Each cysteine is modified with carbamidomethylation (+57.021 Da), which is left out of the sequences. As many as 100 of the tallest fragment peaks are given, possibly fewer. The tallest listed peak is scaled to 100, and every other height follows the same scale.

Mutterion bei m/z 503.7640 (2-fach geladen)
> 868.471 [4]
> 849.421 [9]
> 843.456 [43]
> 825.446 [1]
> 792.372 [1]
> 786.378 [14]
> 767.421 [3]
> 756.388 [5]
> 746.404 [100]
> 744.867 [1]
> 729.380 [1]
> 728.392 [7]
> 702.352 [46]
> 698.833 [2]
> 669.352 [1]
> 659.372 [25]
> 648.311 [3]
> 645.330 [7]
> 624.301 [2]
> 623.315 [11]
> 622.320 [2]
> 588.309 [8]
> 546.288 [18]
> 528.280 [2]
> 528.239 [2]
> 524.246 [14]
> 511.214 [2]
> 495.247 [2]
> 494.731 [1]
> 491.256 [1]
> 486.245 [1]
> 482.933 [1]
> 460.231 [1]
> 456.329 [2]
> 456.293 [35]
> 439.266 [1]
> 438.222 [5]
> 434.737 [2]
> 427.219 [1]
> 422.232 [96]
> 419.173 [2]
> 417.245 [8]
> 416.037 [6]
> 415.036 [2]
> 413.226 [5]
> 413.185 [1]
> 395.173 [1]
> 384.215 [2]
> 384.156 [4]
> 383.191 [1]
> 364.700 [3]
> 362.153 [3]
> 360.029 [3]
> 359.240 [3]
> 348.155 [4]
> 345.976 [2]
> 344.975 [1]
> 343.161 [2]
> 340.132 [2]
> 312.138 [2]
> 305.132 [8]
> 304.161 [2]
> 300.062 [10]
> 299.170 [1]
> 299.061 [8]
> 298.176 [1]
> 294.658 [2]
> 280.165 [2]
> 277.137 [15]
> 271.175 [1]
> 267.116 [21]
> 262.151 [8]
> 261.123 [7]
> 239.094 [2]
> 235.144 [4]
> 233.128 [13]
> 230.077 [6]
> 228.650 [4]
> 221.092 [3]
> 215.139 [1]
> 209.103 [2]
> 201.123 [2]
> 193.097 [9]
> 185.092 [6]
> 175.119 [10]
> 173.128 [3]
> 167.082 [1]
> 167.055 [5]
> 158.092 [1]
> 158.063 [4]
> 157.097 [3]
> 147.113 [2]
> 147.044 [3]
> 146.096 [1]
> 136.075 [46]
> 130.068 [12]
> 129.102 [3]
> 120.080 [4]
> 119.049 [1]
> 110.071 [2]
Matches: {"YPSLELER": "very strong, 99%"}
Chemical formula: C45H71N11O15 | Intensity explained: 53% | Bond coverage: 7 of 7 | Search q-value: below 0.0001 | Protein match: Heterochromatin protein 1-binding protein 3 (HP1BP3, Q5SSJ5) | Residues: 191-198 | Neutral mass: 1005.513 Da | Order not shown by the fragments: none
Explained peaks: 746.404 = y6 | 422.232 = y7++ | 136.075 = Imm-Y | 843.456 = y7 | 659.372 = y5 | 546.288 = y4 | 233.128 = a2 | 175.119 = y1 | 417.245 = y3 | 261.123 = b2 | 728.392 = y6-H2O | 185.092 = int PS | 413.226 = y7-H2O++ | 348.155 = b3 | 157.097 = int PS-CO | 173.128 = int SL-CO | 364.700 = y6-H2O++ | 201.123 = int SL | 280.165 = int PSL-H2O | 528.280 = y4-H2O | 495.247 = parent-NH3++ | 304.161 = y2 | 158.092 = y1-NH3 | 427.219 = int PSLE | 298.176 = int PSL | 825.446 = y7-H2O | 729.380 = y6-NH3 | 167.082 = int PS-H2O
Another precursor seems to contribute: GYYVFDSR (2+, m/z 503.74): 221.092 = b2 | 262.151 = y2 | 384.156 = b3 | 524.246 = y4 | 623.315 = y5 | 786.378 = y6

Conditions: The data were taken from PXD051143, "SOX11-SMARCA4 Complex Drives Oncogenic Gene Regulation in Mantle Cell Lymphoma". The sample was taken from Homo sapiens. Sample details: strain: JVM2; material: nuclear protein extract; genotype: BioID2 only (control); treatment: doxycycline 0.1 ug/mL and biotin 50 uM; time: 24 h; extract: streptavidin pull-down of biotinylated proteins. The proteins underwent trypsin digestion. For these measurements the instrument was Orbitrap Fusion Lumos and fragmentation was done by HCD.